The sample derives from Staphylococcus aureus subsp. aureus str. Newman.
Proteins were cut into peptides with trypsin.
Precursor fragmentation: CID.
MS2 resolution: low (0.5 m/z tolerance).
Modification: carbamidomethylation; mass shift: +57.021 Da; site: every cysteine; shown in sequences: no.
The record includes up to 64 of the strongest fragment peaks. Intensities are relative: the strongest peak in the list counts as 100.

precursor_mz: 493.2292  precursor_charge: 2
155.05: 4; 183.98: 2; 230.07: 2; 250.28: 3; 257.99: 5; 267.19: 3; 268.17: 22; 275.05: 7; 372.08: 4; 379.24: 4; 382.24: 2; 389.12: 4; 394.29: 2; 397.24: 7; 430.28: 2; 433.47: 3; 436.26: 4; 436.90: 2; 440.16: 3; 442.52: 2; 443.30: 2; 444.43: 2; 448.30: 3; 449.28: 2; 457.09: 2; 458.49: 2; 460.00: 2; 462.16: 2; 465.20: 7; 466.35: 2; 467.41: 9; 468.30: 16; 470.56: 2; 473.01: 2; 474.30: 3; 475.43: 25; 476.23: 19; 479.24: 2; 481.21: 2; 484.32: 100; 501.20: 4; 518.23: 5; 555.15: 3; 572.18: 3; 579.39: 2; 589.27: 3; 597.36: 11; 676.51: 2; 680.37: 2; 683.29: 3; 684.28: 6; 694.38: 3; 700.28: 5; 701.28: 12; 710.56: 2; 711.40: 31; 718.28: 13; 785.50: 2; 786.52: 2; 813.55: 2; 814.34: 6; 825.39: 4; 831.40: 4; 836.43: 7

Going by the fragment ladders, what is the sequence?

Precursor at m/z 493.2292 and 2+, hence neutral mass 984.444 Da.

y ladder (C-terminus first), start = water + proton (19.018):
y ion 155.05: +136.03 = a stretch of undetermined residues
y ion 268.17: +113.12 = L/I
y ion 397.24: +129.07 = E
y ion 468.30: +71.06 = A
y ion 597.36: +129.06 = E
y ion 711.40: +114.04 = N
y ion 825.39: +113.99 = N
Remainder from the last y ion to MH+: 160.06 = C(+57.02)

b series, N-terminal end first, starting from the mass of a proton (1.007):
b2 275.05: +274.04 = a gap consistent with C(+57.02) + N, or H + H
b3 389.12: +114.07 = N
b4 518.23: +129.11 = E
b5 589.27: +71.04 = A
b6 718.28: +129.01 = E
b7 831.40: +113.12 = L/I
Subtract the last b ion from the whole peptide (MH+, less water): 136.04 = a stretch of undetermined residues

Partial sequence: CNNEAEL(136.03 Da). Any L could be I.

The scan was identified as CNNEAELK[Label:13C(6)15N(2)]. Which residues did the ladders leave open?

136.03 = K[Label:13C(6)15N(2)] (calculated 136.109)
Its calculated mass is 984.443 Da, and the precursor gives 984.444.

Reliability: confident
Marked peaks: 484.32 parent-18^2, 711.40 y(6), 268.17 y(2), 468.30 y(4), 718.28 b(6), 701.28 b(6)-17, 597.36 y(5), 275.05 b(2), 397.24 y(3), 814.34 b(7)-17, 700.28 b(6)-18, 518.23 b(4), 257.99 b(2)-17, 501.20 b(4)-17, 825.39 y(7), 372.08 b(3)-17, 379.24 y(3)-18, 831.40 b(7), 155.05 y(1), 389.12 b(3), 572.18 b(5)-17, 694.38 y(6)-17, 589.27 b(5), 250.28 y(2)-18